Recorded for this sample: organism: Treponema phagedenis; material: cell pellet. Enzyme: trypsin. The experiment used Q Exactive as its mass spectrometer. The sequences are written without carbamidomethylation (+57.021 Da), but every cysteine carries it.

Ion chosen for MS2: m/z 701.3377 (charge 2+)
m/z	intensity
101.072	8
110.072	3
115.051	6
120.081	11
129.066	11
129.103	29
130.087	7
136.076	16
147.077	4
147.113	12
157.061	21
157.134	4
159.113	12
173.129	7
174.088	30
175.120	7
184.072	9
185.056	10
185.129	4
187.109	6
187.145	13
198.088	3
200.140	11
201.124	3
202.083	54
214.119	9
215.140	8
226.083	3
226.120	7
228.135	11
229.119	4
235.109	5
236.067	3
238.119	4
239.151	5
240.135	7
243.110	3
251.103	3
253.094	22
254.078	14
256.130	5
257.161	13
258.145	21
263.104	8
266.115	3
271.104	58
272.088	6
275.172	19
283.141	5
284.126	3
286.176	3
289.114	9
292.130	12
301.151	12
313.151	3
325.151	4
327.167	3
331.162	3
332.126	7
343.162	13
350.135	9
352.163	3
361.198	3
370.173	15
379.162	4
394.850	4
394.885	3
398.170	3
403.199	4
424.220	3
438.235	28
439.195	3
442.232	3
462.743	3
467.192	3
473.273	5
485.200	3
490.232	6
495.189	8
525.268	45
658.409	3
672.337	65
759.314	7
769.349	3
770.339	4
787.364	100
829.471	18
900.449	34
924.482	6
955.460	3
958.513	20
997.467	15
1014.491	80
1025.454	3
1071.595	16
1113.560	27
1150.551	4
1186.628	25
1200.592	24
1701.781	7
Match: NSSVNIDFSYQK [secure, 99%]
Modified residues: none
Calculated mass: 1400.6572 Da
Precursor error: +2.6 ppm
Matched intensity: 73%
Bond coverage: 10 of 11
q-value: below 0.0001
Order not shown by the fragments: N1-S2
Fragment assignments: y6 at 787.36 | y8 at 1014.49 | y5 at 672.34 | b3-H2O at 271.10 | b2 at 202.08 | y4 at 525.27 | y7 at 900.45 | a2 at 174.09 | y1-H2O at 129.10 | y3 at 438.24 | y9 at 1113.56 | y10 at 1200.59 | y2-NH3 at 258.15 | y2 at 275.17 | Y immonium at 136.08 | b4-H2O at 370.17 | y8-NH3 at 997.47 | y2-H2O at 257.16 | internal NID at 343.16 | internal SVN at 301.15 | internal YQ at 292.13 | y1 at 147.11 | internal SV-CO at 159.11 | internal NI at 228.14 | F immonium at 120.08 | internal NI-CO at 200.14 | b2-NH3 at 185.06 | b3 at 289.11 | internal DFS at 350.14 | b2-H2O at 184.07 | internal VN at 214.12 | Q immonium at 101.07 | internal DF at 263.10 | y1-NH3 at 130.09 | internal DFS-H2O at 332.13 | internal SV at 187.11 | b3-NH3 at 272.09 | internal NIDF at 490.23 | internal SVN-H2O at 283.14 | internal FS at 235.11 | internal SYQ at 379.16 | y6-NH3 at 770.34 | internal ID at 229.12 | b5-NH3 at 485.20 | y6-H2O at 769.35 | internal FSY at 398.17 | internal SY at 251.10 | internal ID-CO at 201.12 | internal VNID at 442.23